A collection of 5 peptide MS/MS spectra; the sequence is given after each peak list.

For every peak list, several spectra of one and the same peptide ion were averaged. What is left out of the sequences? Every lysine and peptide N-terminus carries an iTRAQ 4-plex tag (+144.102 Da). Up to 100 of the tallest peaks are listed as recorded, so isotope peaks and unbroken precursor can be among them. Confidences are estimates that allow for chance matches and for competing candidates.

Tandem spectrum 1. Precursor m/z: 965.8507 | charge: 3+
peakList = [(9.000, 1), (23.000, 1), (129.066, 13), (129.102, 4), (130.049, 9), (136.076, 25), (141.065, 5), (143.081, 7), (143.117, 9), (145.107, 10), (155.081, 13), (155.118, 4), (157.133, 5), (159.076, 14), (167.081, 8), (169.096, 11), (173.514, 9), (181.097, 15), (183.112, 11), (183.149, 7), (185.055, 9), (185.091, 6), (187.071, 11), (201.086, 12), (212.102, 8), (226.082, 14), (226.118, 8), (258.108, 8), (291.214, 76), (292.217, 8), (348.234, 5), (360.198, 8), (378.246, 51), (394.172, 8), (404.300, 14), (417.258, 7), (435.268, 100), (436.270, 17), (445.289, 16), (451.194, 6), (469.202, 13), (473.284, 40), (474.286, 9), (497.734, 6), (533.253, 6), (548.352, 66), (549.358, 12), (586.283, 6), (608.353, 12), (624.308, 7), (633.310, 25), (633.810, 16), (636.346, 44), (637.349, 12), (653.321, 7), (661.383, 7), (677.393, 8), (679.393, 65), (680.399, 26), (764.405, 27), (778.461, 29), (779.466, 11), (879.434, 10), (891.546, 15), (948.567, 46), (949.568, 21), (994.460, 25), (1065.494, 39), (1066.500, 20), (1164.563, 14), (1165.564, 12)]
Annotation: 435.268 [y3] | 291.214 [y1] | 548.352 [y4] | 679.393 [y5] | 378.246 [y2] | 948.567 [y8] | 636.346 [b4] | 473.284 [b3] | 1065.494 [b8] | 778.461 [y6] | 764.405 [b5] | 680.399 [y5 13C] | 994.460 [b7] | 136.076 [immonium Y] | 949.568 [y8 13C] | 1066.500 [b8 13C] | 436.270 [y3 13C] | 445.289 [a3] | 891.546 [y7] | 1164.563 [b9] | 159.076 [TG internal] | 129.066 [AG internal] | 549.358 [y4 13C] | 1165.564 [b9 13C] | 201.086 [EA internal] | 637.349 [b4 13C] | 608.353 [a4] | 779.466 [y6 13C] | 187.071 [DA internal] | 145.107 [whole tag] | 879.434 [b6] | 474.286 [b3 13C] | 360.198 [b2] | 292.217 [y1 13C] | 258.108 [GEA internal] | 143.081 [AA internal] | 417.258 [y3-H2O] | 661.383 [y5-H2O] | 141.065 [TG-H2O internal]
Proposed peptides:
1. TNLYQDDAVTGEAAGLALGLVMLGSK - 99%
Chemical formula: C121[13C]6H211N31[15N]2O41S
Matched intensity: 77%
Order not shown by the fragments: T1-N2, T10-L18

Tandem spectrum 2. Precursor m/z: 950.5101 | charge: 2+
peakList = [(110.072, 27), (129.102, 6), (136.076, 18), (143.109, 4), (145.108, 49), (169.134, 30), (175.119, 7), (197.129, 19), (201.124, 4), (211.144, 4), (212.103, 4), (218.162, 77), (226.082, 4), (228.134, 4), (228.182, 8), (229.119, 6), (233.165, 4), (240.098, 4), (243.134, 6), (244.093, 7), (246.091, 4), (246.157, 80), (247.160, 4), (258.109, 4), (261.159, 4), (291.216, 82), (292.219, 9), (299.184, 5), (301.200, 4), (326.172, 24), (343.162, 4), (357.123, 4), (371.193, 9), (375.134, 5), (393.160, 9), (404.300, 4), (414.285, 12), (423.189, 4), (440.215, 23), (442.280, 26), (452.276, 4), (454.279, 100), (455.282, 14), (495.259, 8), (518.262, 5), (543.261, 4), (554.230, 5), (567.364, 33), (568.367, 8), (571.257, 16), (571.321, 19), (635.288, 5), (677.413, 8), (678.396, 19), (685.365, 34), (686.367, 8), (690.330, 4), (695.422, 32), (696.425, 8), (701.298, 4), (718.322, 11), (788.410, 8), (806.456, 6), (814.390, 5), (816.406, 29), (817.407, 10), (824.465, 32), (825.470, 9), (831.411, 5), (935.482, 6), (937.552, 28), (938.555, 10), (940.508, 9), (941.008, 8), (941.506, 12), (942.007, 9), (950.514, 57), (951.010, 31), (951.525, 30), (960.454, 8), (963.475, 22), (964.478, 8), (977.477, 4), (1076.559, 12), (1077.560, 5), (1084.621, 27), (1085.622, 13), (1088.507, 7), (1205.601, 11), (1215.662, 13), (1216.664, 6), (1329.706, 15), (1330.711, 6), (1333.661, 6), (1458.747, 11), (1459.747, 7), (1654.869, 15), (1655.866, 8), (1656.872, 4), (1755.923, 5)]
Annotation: 454.279 [y2] | 291.216 [y1] | 246.157 [b1] | 218.162 [a1] | 950.514 [precursor++] | 145.108 [whole tag] | 685.365 [b5] | 567.364 [y3] | 824.465 [y5] | 695.422 [y4] | 951.010 [precursor++ 13C] | 169.134 [PV-CO internal] | 951.525 [precursor++ 13C2] | 816.406 [b6] | 937.552 [y6] | 1084.621 [y7] | 442.280 [b3] | 326.172 [PVE internal] | 440.215 [PVEN internal] | 963.475 [b7] | 678.396 [y4-NH3] | 197.129 [PV internal] | 571.321 [b4] | 136.076 [immonium Y] | 571.257 [PVENM internal] | 1654.869 [y12] | 1329.706 [y9] | 455.282 [y2 13C] | 1215.662 [y8] | 1085.622 [y7 13C] | 941.506 [precursor-H2O++] | 414.285 [a3] | 1076.559 [b8] | 1458.747 [y10] | 1205.601 [b9] | 718.322 [PVENMF internal] | 817.407 [b6 13C] | 938.555 [y6 13C] | 825.470 [y5 13C] | 393.160 [NMF internal] | 292.219 [y1 13C] | 371.193 [LEQ internal] | 942.007 [precursor-H2O++ 13C] | 568.367 [y3 13C] | 964.478 [b7 13C] | 1655.866 [y12 13C] | 686.367 [b5 13C] | 677.413 [y4-H2O] | 696.425 [y4 13C] | 788.410 [a6] | 244.093 [EN internal] | 1459.747 [y10 13C] | 1330.711 [y9 13C] | 1333.661 [b10] | 1216.664 [y8 13C] | 243.134 [LE internal] | 806.456 [y5-H2O] | 229.119 [VE internal] | 935.482 [a7] | 518.262 [FLEQ internal] | 1077.560 [b8 13C] | 375.134 [ENM internal] | 258.109 [EQ internal] | 201.124 [VE-CO internal] | 357.123 [ENM-H2O internal] | 226.082 [EN-H2O internal] | 233.165 [FL-CO internal] | 246.091 [NM internal] | 247.160 [b1 13C] | 240.098 [EQ-H2O internal] | 261.159 [FL internal] | 343.162 [VEN internal] | 1656.872 [y12 13C2]
Proposed peptides:
1. TPVENMFLEQIYK - 99%
Chemical formula: C82[13C]6H138N18[15N]2O24S
Matched intensity: 89%
Order not shown by the fragments: P2-V3

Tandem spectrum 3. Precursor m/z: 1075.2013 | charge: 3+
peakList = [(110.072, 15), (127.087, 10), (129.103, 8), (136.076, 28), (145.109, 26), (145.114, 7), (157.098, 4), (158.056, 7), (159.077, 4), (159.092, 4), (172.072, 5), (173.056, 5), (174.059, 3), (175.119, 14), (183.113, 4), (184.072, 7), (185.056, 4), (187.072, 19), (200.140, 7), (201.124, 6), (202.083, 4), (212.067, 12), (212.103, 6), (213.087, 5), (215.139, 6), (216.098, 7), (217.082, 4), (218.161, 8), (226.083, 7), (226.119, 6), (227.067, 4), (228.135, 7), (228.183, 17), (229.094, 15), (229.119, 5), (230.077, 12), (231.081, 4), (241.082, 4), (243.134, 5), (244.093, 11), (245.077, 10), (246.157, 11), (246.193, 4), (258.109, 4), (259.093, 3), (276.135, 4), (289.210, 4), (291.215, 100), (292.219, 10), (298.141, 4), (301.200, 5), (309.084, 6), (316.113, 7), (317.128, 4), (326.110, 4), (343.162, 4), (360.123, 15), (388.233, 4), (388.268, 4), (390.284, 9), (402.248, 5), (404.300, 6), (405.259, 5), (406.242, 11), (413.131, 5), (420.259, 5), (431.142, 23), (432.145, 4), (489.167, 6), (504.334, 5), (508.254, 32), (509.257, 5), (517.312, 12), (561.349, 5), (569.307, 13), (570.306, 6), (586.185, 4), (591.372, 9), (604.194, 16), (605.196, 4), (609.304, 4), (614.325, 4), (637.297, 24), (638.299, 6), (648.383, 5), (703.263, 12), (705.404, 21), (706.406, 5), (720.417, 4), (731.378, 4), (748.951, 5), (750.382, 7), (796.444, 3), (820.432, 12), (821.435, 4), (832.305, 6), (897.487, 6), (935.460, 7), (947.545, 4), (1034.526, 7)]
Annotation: 291.215 [y1] | 508.254 [b3] | 136.076 [immonium Y] | 145.109 [whole tag] | 637.297 [b4] | 569.307 [y3] | 246.157 [b1] | 406.242 [y2] | 292.219 [y1 13C] | 218.161 [a1] | 750.382 [b5] | 638.299 [b4 13C] | 570.306 [y3 13C] | 897.487 [y6] | 748.951 [y10++] | 509.257 [b3 13C] | 388.233 [y2-H2O] | 609.304 [a4] | 614.325 [PEDK internal] | 796.444 [y5]
Proposed peptides:
1. TFDEIEDDNYPEDKLTITNIYDK - 99%
Chemical formula: C135[13C]9H219N30[15N]3O50
Matched intensity: 36%
Order not shown by the fragments: F2-D3, E6-D13, K14-I17, N19-I20

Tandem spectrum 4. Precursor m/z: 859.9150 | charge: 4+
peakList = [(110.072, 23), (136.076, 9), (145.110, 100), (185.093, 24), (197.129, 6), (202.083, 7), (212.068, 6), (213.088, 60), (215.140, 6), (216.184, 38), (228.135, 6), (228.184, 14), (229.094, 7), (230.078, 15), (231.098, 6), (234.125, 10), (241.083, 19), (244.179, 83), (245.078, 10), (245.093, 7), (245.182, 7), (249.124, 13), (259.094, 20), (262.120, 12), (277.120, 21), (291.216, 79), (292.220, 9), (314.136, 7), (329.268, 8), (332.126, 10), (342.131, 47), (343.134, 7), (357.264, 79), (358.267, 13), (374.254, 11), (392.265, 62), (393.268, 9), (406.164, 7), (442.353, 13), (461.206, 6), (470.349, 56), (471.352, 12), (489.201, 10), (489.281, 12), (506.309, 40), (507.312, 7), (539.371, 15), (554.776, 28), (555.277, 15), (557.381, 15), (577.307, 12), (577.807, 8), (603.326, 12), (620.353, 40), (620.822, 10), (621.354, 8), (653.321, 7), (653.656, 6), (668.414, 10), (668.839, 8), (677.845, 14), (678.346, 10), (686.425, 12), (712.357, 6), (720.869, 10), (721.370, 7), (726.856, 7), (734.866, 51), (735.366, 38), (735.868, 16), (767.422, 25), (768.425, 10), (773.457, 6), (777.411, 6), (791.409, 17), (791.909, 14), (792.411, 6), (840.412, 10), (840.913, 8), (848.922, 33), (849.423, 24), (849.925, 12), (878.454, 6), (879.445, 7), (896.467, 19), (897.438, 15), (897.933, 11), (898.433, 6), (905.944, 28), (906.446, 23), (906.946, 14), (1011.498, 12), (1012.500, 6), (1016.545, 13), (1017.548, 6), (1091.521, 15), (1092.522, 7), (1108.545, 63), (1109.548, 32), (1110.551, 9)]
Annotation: 145.110 [whole tag] | 244.179 [b1] | 291.216 [y1] | 357.264 [b2] | 1108.545 [y8] | 392.265 [y2] | 213.088 [PD internal] | 470.349 [b3] | 734.866 [b12++] | 342.131 [PDE internal] | 506.309 [y3] | 620.353 [y4] | 735.366 [b12++ 13C] | 216.184 [a1] | 848.922 [b14++] | 1109.548 [y8 13C] | 905.944 [b15++] | 554.776 [y8++] | 767.422 [y5] | 849.423 [b14++ 13C] | 185.093 [PD-CO internal] | 110.072 [immonium H] | 906.446 [b15++ 13C] | 277.120 [FE internal] | 259.094 [EE internal] | 896.467 [y6] | 241.083 [EE-H2O internal] | 791.409 [b13++] | 735.868 [b12++ 13C2] | 539.371 [b4-H2O] | 557.381 [b4] | 897.438 [b15-NH3++] | 1091.521 [y8-NH3] | 555.277 [y8++ 13C] | 230.078 [DN internal] | 791.909 [b13++ 13C] | 677.845 [b11++] | 906.946 [b15++ 13C2] | 442.353 [a3] | 1016.545 [b8] | 249.124 [FE-CO internal] | 358.267 [b2 13C] | 1011.498 [y7] | 489.281 [y3-NH3] | 577.307 [b9++] | 471.352 [b3 13C] | 686.425 [b5] | 849.925 [b14++ 13C2] | 262.120 [NF internal] | 603.326 [y4-NH3] | 897.933 [b15-NH3++ 13C] | 374.254 [y2-H2O] | 620.822 [b10++] | 840.412 [b14-NH3++] | 234.125 [NF-CO internal] | 245.078 [DE internal] | 668.414 [b5-H2O] | 489.201 [PDEF internal] | 768.425 [y5 13C] | 678.346 [b11++ 13C] | 393.268 [y2 13C] | 1110.551 [y8 13C2] | 292.220 [y1 13C] | 668.839 [b11-H2O++] | 621.354 [y4 13C] | 577.807 [b9++ 13C] | 329.268 [a2] | 840.913 [b14-NH3++ 13C] | 229.094 [NN internal] | 406.164 [FEE internal] | 507.312 [y3 13C] | 343.134 [PDE internal 13C] | 879.445 [y6-NH3] | 1092.522 [y8-NH3 13C] | 245.182 [b1 13C] | 202.083 [SN internal] | 1012.500 [y7 13C] | 773.457 [b6] | 878.454 [y6-H2O] | 792.411 [b13++ 13C2] | 231.098 [EE-CO internal] | 1017.548 [b8 13C] | 898.433 [b15-NH3++ 13C2] | 228.135 [NL internal]
Proposed peptides:
1. VILSESNEHSNNLDNFEEIPDEFNNTK - 99%
Chemical formula: C142[13C]6H226N38[15N]2O54
Matched intensity: 93%
Order not shown by the fragments: N7-E8, F16-I19

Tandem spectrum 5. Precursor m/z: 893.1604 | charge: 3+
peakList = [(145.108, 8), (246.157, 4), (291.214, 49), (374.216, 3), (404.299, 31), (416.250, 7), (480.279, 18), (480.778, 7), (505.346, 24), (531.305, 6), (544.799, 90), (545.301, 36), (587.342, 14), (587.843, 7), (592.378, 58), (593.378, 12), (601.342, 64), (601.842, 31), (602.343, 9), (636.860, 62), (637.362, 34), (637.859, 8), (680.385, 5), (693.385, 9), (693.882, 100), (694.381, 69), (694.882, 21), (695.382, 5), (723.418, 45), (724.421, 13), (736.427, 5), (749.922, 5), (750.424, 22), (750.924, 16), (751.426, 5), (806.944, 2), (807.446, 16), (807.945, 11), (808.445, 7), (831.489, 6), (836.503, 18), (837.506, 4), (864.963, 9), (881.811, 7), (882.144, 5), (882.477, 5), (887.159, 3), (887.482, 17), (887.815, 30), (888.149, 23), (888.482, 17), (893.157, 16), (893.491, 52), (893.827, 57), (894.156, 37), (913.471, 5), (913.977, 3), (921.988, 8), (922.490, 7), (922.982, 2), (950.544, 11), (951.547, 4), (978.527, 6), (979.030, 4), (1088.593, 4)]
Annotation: 693.882 [b10++] | 544.799 [b7++] | 694.381 [b10++ 13C] | 601.342 [b8++] | 636.860 [b9++] | 592.378 [y4] | 291.214 [y1] | 723.418 [y5] | 545.301 [b7++ 13C] | 637.362 [b9++ 13C] | 404.299 [y2] | 601.842 [b8++ 13C] | 887.815 [precursor-NH3+++ 13C] | 505.346 [y3] | 888.149 [precursor-NH3+++ 13C2] | 750.424 [b11++] | 694.882 [b10++ 13C2] | 836.503 [y6] | 480.279 [b6++] | 888.482 [precursor-NH3+++ 13C3] | 887.482 [precursor-NH3+++] | 750.924 [b11++ 13C] | 893.157 [precursor+++] | 807.446 [b12++] | 724.421 [y5 13C] | 593.378 [y4 13C] | 950.544 [y7] | 807.945 [b12++ 13C] | 602.343 [b8++ 13C2] | 637.859 [b9++ 13C2] | 145.108 [whole tag] | 480.778 [b6++ 13C] | 416.250 [b5++] | 808.445 [b12++ 13C2] | 831.489 [b5] | 695.382 [b10++ 13C3] | 751.426 [b11++ 13C2] | 837.506 [y6 13C] | 246.157 [b1] | 951.547 [y7 13C] | 1088.593 [b7] | 374.216 [b2] | 887.159 [precursor-H2O+++]
Proposed peptides:
1. TQANKQELANINNNLMSTLK - 99%
Chemical formula: C105[13C]9H197N32[15N]3O36S
Matched intensity: 80%
Order not shown by the fragments: A3-K5

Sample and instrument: Taxon: Plasmodium falciparum. Frag. method: HCD.